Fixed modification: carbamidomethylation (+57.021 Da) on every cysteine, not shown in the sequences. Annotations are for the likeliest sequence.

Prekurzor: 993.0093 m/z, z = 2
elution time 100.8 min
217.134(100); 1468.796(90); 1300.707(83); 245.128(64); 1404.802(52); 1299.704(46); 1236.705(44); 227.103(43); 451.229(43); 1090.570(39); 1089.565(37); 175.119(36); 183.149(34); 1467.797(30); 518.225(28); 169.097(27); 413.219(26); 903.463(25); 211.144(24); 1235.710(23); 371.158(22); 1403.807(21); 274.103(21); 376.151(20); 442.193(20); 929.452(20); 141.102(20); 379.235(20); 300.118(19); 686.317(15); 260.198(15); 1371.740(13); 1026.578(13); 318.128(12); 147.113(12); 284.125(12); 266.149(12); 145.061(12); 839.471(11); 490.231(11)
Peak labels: 147.113 (y1), 260.198 (y2), 903.463 (y7), 1089.565 (y9), 1299.704 (y11), 1467.797 (y13), 145.061 (b2), 274.103 (b3), 371.158 (b4), 518.225 (b5), 686.317 (b7), 839.471 (y7-CH4SO), 1235.710 (y11-CH4SO), 490.231 (a5), 266.149 (internal-PAP), 284.125 (internal-GEP), 379.235 (internal-PAPI), 413.219 (internal-PFPA), 1090.570 (y9 M+1)
Top hit: SGEPFPAPISVGYM(+15.99)YILK
Confidence: confident, 99%
PTMs: oxidation on M14
Formula: C94H141N19O26S
Monoisotopic mass: 1984.0016 Da
Error: +1.2 ppm
Share of listed intensity explained: 34%
Cleavages seen: 9 of 17
Precursor neutral mass: 1984.004 Da
Stretches of unproven order: S1-G2, P6-A7, P8-I9, S10-V11, G12-I16

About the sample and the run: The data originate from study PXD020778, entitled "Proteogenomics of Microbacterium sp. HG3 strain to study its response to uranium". Species: Microbacterium sp. Sample details: strain: HG3. Protease for the digest: trypsin. Measured on Q Exactive HF.